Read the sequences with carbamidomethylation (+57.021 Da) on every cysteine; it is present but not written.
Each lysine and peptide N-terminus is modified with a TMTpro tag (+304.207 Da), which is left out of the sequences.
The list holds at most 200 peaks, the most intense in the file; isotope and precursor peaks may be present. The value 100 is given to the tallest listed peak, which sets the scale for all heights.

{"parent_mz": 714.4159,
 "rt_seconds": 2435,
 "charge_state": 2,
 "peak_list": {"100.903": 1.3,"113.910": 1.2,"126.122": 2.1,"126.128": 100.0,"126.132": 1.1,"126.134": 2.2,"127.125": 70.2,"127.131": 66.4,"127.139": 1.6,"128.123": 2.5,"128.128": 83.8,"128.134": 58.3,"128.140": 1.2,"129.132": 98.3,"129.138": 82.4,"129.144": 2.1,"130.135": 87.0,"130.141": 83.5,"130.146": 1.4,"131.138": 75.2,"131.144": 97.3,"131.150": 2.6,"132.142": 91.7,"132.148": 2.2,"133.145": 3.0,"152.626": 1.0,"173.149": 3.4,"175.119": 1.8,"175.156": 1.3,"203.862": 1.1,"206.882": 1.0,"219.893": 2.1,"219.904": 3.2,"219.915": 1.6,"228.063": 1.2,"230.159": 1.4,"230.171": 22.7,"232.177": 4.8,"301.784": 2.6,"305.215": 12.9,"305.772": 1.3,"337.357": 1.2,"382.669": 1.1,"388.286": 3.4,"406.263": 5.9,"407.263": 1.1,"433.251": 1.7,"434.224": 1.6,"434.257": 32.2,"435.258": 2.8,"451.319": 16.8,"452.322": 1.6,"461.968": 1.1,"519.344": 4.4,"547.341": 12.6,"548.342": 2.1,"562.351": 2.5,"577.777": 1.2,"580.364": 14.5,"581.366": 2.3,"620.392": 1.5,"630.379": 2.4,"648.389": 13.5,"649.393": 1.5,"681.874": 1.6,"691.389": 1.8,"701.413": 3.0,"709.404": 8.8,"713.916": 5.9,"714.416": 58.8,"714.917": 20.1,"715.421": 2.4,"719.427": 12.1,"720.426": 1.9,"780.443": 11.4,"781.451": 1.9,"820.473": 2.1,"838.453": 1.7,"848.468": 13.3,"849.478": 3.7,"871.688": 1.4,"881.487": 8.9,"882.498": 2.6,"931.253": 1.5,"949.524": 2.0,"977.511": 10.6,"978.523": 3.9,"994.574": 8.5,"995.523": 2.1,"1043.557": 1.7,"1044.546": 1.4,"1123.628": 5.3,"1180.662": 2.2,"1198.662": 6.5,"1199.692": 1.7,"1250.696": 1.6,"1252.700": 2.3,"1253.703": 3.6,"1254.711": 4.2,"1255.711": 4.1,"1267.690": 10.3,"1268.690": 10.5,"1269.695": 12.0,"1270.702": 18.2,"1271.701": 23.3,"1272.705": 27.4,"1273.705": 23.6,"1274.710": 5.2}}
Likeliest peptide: ELTAEEK
Reliability: confident
Modifications: only the fixed ones | Formula: C50[13C]14H108N10[15N]4O21 | Mass error: +0.6 ppm | Explained intensity: 84% | Bond coverage: 6 of 6 | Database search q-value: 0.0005 | Precursor neutral mass: 1426.817 Da | Stretches of unproven order: none
Annotated peaks: {"126.13": "reporter ion", "129.13": "reporter ion", "131.14": "reporter ion", "132.14": "reporter ion", "130.14": "reporter ion", "128.13": "reporter ion", "130.14": "reporter ion", "129.14": "reporter ion", "131.14": "reporter ion", "127.13": "reporter ion", "127.13": "reporter ion", "714.42": "parent^2+", "128.13": "reporter ion", "434.26": "b1", "714.92": "parent^2+ isotope", "451.32": "y1", "580.36": "y2", "648.39": "b3", "848.47": "b5", "305.22": "whole tag", "547.34": "b2", "719.43": "b4", "780.44": "y4", "977.51": "b6", "881.49": "y5", "709.40": "y3", "994.57": "y6", "406.26": "a1", "519.34": "a2", "978.52": "b6 isotope", "849.48": "b5 isotope", "701.41": "b4-H2O", "133.15": "reporter ion", "435.26": "b1 isotope", "131.15": "reporter ion", "882.50": "y5 isotope", "562.35": "y2-H2O", "128.12": "reporter ion", "715.42": "parent^2+ 2nd isotope", "630.38": "b3-H2O", "581.37": "y2 isotope", "126.13": "reporter ion", "132.15": "reporter ion", "548.34": "b2 isotope", "820.47": "a5", "126.12": "reporter ion", "129.14": "reporter ion", "781.45": "y4 isotope", "720.43": "b4 isotope", "691.39": "y3-H2O", "127.14": "reporter ion", "452.32": "y1 isotope", "620.39": "a3", "649.39": "b3 isotope", "130.15": "reporter ion", "128.14": "reporter ion", "126.13": "reporter ion", "407.26": "a1 isotope"}

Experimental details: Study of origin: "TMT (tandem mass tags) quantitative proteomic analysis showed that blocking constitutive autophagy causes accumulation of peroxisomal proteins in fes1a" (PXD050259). Sample source (organism): Arabidopsis thaliana. Conditions of this sample: material: seedlings; medium: MS solid medium. For digestion, trypsin was used. The peptide ions were fragmented by HCD; the mass spectrometer was Q Exactive HF.